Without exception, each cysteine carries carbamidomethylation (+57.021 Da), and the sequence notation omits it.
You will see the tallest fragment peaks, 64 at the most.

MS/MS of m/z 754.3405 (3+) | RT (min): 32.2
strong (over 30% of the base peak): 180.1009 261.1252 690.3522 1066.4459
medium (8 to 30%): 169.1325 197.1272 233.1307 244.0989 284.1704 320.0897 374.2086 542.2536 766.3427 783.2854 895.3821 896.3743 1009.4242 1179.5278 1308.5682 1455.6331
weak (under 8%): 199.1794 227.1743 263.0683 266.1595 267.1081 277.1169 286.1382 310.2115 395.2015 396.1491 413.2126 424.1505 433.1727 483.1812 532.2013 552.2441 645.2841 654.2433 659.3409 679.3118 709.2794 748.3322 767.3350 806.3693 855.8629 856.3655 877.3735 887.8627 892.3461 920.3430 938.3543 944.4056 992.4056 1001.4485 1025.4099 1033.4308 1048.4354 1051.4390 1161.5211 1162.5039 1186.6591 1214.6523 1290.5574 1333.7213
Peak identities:
* 284.1704 = y2 +HK
* 413.2126 = y3 +E
* 542.2536 = y4 +E
* 679.3118 = y5 +H
* 766.3427 = y6 +S
* 895.3821 = y7 +E
* 1009.4242 = y8 +N
* 1066.4459 = y9 +G
* 1179.5278 = y10 +L
* 1308.5682 = y11 +E
* 1455.6331 = y12 +F
* 887.8627 = y15++ +GDM(+15.99)
* 944.4056 = y16++ +L
* 261.1252 = b2 +IM(+15.99)
* 374.2086 = b3 +I
* 659.3409 = b6 +LGD
* 806.3693 = b7 +M(+15.99)
* 266.1595 = y2-H2O
* 395.2015 = y3-H2O
* 877.3735 = y7-H2O
* 992.4056 = y8-NH3
* 1048.4354 = y9-H2O
* 1161.5211 = y10-H2O
* 1162.5039 = y10-NH3
* 1290.5574 = y11-H2O
* 855.8629 = y15-CH4SO++
* 197.1272 = b2-CH4SO
* 310.2115 = b3-CH4SO
* 233.1307 = a2
* 748.3322 = prec-H2O+++
* 199.1794 = internal IL-CO
* 227.1743 = internal IL
* 263.0683 = internal DM(+15.99)
* 267.1081 = internal HE
* 277.1169 = internal FE
* 286.1382 = internal LGD
* 320.0897 = internal GDM(+15.99)
* 396.1491 = internal HEE
* 424.1505 = internal M(+15.99)FE
* 433.1727 = internal LGDM(+15.99)
* 483.1812 = internal ESHE
* 856.3655 = y15-CH4SO++ M+1
Potential peptides:
1. IM(+15.99)ILGDM(+15.99)FELGNESHEEHK, almost certain, 99%
Calculated mass: 2260.0140 Da
Explained intensity: 60%
Backbone bonds with an ion: 15 of 18
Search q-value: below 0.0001
Stretches of unproven order: I1-M2, G5-D6, H18-K19

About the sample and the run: Taxon: Flavobacterium johnsoniae UW101. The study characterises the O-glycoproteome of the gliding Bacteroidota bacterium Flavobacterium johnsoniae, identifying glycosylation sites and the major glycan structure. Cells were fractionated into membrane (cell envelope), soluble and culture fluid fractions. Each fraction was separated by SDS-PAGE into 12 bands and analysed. Experimental condition: strain: UW101; material: soluble fraction; extract: SDS-PAGE gel bands, trypsin digest. Protease used: trypsin. Instrument used: Orbitrap Fusion Lumos.